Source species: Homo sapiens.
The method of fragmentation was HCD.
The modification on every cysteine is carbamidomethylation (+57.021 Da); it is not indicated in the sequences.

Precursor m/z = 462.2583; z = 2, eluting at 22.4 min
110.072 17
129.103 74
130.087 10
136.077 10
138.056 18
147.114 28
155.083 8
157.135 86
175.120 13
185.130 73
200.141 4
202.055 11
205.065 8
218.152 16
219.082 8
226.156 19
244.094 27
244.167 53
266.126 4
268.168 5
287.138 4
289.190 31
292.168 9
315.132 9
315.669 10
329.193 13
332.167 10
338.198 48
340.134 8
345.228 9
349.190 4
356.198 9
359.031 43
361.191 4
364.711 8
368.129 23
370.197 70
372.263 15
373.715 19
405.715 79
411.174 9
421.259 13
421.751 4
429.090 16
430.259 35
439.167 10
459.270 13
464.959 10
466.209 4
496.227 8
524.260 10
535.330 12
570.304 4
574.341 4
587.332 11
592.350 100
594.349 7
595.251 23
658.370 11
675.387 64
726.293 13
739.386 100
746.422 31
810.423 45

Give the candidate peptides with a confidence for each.
LAM(ox)GYKPK
Est. probability: 99%

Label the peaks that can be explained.
* 592.350 = y5
* 739.386 = y6
* 157.135 = a2
* 405.715 = y7^2+
* 129.103 = y1-H2O
* 185.130 = b2
* 370.197 = y6^2+
* 675.387 = y6-CH4SO
* 244.167 = y2
* 338.198 = y6-CH4SO^2+
* 810.423 = y7
* 430.259 = prec-CH4SO^2+
* 746.422 = y7-CH4SO
* 147.114 = y1
* 368.129 = int. M(ox)GY
* 226.156 = y2-H2O
* 373.715 = y7-CH4SO^2+
* 372.263 = y3
* 535.330 = y4
* 130.087 = y1-NH3
* 439.167 = int. AM(ox)GY
* 136.077 = Imm-Y
* 332.167 = b3
* 292.168 = int. YK
* 496.227 = int. M(ox)GYK
* 219.082 = int. AM(ox)
* 205.065 = int. M(ox)G
* 268.168 = y4^2+
* 349.190 = int. GYK

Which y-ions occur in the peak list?
y1, y2, y3, y4, y5, y6 and y7.

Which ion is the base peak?
The identity of the m/z 592.350 peak is y5: the last 5 residues (GYKPK), charge 1+.

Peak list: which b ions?
b2 and b3.

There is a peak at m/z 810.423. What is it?
At m/z 810.423 the ion is y7, which denotes the last 7 residues (AMGYKPK), charge 1+.